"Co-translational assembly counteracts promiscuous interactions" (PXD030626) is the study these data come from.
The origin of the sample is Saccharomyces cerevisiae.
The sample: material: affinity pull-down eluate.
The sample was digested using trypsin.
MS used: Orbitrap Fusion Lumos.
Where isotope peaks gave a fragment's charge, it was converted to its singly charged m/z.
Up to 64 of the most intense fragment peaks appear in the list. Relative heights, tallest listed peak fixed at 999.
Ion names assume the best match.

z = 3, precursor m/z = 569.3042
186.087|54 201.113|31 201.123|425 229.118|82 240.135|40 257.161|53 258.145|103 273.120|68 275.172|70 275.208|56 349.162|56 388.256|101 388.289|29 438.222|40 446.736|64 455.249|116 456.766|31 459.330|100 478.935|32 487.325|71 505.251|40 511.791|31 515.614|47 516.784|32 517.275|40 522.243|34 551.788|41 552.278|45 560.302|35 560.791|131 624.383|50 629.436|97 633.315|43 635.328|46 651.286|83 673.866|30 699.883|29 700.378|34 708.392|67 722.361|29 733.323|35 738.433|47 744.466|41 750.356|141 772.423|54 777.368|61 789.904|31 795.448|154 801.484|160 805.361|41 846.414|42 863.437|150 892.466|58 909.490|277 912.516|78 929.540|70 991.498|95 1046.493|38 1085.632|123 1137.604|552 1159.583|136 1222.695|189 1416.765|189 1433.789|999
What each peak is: y14 (1433.789), y14-17 (1416.765), y12 (1222.695), y8 (801.484), y11 (1085.632), y4 (459.330), y6 (629.436), y9-17 (912.516), y9 (929.540), b3 (273.120), y14-18(2+) (708.392), b8 (777.368), internal PNH (349.162), y2 (275.208), y15-18(2+) (772.423), internal PNHGVQ (633.315), y7 (744.466), internal PNHGV (505.251), y9-17(2+) (456.766), y3 (388.289)
Proposed sequence: SGQPNHGVQGDGIALKK, near certain, 99%
Modifications: none | Formula: C72H120N24O24 | Precursor error: +0.0 ppm | Intensity explained: 40% | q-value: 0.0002 | From protein: Nucleoporin NUP159 (NUP159, P40477) | Residues: 1004-1020 | Precursor neutral mass: 1704.891 Da | Residues whose order the peaks leave open: S1-Q3, P4-N5, G7-V8, G12-I13